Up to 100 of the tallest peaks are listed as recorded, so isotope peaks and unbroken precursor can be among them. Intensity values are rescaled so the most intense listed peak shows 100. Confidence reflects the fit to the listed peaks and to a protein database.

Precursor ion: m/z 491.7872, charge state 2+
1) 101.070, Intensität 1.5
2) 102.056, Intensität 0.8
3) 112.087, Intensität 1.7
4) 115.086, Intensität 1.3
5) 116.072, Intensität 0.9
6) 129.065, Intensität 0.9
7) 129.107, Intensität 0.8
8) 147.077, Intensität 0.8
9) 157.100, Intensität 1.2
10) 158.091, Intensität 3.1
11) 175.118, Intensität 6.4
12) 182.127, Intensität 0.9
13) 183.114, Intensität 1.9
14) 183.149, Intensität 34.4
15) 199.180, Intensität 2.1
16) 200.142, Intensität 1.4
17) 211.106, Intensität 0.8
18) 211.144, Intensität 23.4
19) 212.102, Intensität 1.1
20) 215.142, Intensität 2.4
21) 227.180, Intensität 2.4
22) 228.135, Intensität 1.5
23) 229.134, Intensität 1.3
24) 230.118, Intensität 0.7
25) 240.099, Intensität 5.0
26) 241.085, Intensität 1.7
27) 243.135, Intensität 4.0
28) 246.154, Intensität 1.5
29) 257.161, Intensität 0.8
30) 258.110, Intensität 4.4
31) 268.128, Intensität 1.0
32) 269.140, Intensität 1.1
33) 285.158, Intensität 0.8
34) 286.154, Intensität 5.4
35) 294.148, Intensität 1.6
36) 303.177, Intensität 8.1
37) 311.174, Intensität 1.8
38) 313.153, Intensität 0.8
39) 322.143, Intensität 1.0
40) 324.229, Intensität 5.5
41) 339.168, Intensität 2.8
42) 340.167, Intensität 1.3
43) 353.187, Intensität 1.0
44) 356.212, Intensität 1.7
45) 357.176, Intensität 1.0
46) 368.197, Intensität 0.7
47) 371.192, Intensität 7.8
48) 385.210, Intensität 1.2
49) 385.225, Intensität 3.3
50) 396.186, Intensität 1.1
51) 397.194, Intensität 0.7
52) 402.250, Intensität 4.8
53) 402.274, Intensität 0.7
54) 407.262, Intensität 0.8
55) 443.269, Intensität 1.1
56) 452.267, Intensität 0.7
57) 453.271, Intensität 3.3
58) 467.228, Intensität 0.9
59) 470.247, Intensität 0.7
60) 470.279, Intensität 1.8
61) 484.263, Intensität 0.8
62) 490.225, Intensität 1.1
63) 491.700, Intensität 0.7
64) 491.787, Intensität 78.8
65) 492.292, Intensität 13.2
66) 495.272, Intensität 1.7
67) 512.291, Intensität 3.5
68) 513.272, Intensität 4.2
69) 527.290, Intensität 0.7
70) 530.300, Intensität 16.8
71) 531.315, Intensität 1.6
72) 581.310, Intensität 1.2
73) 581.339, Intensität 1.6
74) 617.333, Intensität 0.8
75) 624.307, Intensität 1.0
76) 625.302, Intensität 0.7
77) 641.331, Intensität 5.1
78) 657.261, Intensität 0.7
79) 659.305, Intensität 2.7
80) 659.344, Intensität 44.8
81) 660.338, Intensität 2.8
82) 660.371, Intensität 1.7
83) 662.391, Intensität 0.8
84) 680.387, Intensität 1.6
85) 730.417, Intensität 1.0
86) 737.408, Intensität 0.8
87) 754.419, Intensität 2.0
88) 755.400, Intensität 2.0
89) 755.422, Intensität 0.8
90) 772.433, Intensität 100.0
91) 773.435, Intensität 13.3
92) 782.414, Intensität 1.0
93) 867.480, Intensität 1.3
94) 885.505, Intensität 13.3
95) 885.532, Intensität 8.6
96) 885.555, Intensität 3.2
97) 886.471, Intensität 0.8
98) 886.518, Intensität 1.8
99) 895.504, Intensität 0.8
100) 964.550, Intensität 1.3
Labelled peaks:
mz,ion
101.070,Imm-Q
102.056,Imm-E
112.087,Imm-R-NH3
129.065,int GA
158.091,y1-NH3
175.118,y1
183.149,a2
211.144,b2
228.135,int QV
240.099,int EQ-H2O
243.135,int IE
246.154,y2
258.110,int EQ
286.154,y3-NH3
303.177,y3
324.229,b3
339.168,int EQV-H2O
357.176,int EQV
371.192,int IEQ
385.225,y4-NH3
402.250,y4
443.269,y8++
453.271,b4
491.787,parent++
492.292,parent++ iso1
513.272,y5-NH3
530.300,y5
581.339,b5
641.331,y6-H2O
659.344,y6
662.391,b6-H2O
680.387,b6
737.408,b7
754.419,y7-H2O
755.400,y7-NH3
755.422,y7-H2O iso1
772.433,y7
773.435,y7 iso1
885.505,y8
Sequences that fit:
1. PIIEQVGAR 99%
Mods: none
Formula: C43H75N13O13
Monoisotopic mass: 981.5607 Da
Explained intensity: 83%
Bonds covered: 8 of 8
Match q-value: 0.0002
Stretches of unproven order: none

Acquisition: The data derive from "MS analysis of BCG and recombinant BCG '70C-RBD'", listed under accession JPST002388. Recorded for this sample: organism: Mycobacterium bovis BCG; medium: Sauton medium; extract: SDS-PAGE gel band, in-gel trypsin digest. The protein sample was treated with trypsin for digestion. Measured on TripleTOF 5600.